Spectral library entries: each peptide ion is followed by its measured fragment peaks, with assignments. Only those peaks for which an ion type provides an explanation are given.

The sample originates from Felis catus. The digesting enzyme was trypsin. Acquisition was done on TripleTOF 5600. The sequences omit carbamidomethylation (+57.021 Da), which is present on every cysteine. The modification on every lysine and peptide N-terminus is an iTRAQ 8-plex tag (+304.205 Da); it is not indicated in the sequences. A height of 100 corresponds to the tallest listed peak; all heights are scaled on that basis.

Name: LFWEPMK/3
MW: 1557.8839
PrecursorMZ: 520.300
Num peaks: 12
102.055 5 imm(E)
159.090 86 imm(W)
305.210 34 whole tag
390.297 19 a1
418.294 100 b1
451.318 74 y1
537.367 26 a2
565.359 71 b2
582.356 42 y2
679.412 39 y3
723.446 7 a3
751.446 8 b3
Reliability: high, 98%